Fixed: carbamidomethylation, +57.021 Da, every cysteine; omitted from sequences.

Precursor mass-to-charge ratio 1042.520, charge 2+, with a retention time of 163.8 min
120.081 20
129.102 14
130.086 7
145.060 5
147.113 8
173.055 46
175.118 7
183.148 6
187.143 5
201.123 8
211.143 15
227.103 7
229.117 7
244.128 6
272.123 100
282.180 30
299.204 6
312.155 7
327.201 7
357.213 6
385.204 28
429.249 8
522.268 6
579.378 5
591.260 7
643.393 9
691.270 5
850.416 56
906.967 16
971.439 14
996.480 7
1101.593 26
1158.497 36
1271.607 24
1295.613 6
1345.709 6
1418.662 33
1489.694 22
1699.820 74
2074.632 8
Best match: (carb)-EVLPLAFLGMHEIADEEK [99%]
Mods: carbamylation on the N-terminus
Theoretical neutral mass: 2083.0296 Da
Explained intensity: 80%
Cleavages seen: 9 of 17
Organism: Homo sapiens
Order taken from the database: P4-L5, G9-I13, A14-E17
Peak assignments: 120.081 (imm(F)) | 129.102 (y1-H2O) | 130.086 (y1-NH3) | 145.060 (a1) | 147.113 (y1) | 173.055 (b1) | 183.148 (internal-LP-CO) | 211.143 (internal-LP) | 244.128 (a2) | 272.123 (b2) | 282.180 (internal-PLA) | 357.213 (a3) | 385.204 (b3) | 429.249 (internal-PLAF) | 591.260 (y5) | 850.416 (y15^2+) | 906.967 (y16^2+) | 1158.497 (y10) | 1271.607 (y11) | 1418.662 (y12) | 1489.694 (y13) | 1699.820 (y15)

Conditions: Sampled organism(s): Homo sapiens. Sample conditions: run type: fraction series; strain: HEK293; material: cells; dose: 1 mg peptide; fraction: 01. Peptides were generated by digestion with trypsin. Precursors were fragmented using HCD.